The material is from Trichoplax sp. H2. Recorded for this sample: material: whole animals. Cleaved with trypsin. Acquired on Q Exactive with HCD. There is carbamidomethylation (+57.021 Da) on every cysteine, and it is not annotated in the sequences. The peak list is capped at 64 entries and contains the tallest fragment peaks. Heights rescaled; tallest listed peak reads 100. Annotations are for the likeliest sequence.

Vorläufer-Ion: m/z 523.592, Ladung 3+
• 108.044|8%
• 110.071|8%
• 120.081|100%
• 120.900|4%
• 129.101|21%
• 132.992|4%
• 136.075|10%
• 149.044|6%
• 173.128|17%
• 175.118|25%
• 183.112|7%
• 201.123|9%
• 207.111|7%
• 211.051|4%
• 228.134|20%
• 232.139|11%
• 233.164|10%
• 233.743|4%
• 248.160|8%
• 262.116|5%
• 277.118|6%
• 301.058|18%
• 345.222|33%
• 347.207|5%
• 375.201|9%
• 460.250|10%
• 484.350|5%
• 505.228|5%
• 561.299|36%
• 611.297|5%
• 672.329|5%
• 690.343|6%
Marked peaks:
120.081	imm. F
175.118	y1
228.134	b2
232.139	y2
262.116	internal-NF
277.118	internal-FE
345.222	y3
347.207	a3
375.201	b3
460.250	y4
505.228	internal-FLED
561.299	y5
672.329	y6-H2O
690.343	y6
Hits:
- LNFLEDFETDIGR [99%]
Mods: none
Intensity explained: 64%
Neutral mass: 1567.754 Da
Order taken from the database: L1-N2, L4-F7